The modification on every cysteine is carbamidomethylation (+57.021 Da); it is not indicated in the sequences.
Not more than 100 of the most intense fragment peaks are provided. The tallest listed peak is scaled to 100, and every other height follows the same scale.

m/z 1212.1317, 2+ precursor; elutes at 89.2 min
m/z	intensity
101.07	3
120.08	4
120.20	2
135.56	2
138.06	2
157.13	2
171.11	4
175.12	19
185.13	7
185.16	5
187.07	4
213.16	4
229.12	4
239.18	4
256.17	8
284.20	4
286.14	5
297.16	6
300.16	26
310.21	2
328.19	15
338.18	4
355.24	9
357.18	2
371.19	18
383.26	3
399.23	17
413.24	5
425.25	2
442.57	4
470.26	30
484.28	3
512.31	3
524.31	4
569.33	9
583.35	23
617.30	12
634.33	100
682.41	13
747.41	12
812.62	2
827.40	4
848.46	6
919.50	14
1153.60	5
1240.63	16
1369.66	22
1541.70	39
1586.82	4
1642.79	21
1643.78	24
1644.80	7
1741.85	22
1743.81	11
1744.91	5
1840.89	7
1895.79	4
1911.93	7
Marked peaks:
m/z 175.12: y1 +R
m/z 338.18: y2 +Y
m/z 634.33: y5 +PAQ
m/z 747.41: y6 +L
m/z 848.46: y7 +T
m/z 919.50: y8 +A
m/z 1153.60: y10 +SF
m/z 1240.63: y11 +S
m/z 1369.66: y12 +E
m/z 1541.70: y14 +GD
m/z 1642.79: y15 +T
m/z 1741.85: y16 +V
m/z 1840.89: y17 +V
m/z 1911.93: y18 +A
m/z 213.16: b2 +VL
m/z 328.19: b3 +D
m/z 399.23: b4 +A
m/z 512.31: b5 +L
m/z 583.35: b6 +A
m/z 682.41: b7 +V
m/z 617.30: y5-NH3
m/z 185.16: a2
m/z 157.13: int. AL-CO
m/z 171.11: int. AV
m/z 185.13: int. AL
m/z 187.07: int. DA
m/z 229.12: int. LD
m/z 256.17: int. ALA
m/z 284.20: int. LAV
m/z 297.16: int. PAQ
m/z 300.16: int. LDA
m/z 355.24: int. ALAV
m/z 371.19: int. DALA
m/z 383.26: int. LAVV
m/z 413.24: int. LDAL
m/z 101.07: imm Q
m/z 120.08: imm F
Best candidate: VLDALAVVTGDESSFATLPAQYR
Estimated confidence: high
Also possible: none found
Mods: none | Formula: C108H171N27O36 | Calculated mass: 2422.2380 Da | Error: +4.5 ppm | Share of listed intensity explained: 79% | Bond coverage: 17 of 22 | From protein: DUF4398 domain-containing protein (HMPREF9195_01441, A0AA87NM54) | Location: 135-157

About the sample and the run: Conditions of this sample: organism: Treponema sp. T19; material: cell pellet. Protease used: trypsin. Tandem mass spectra were obtained on Q Exactive.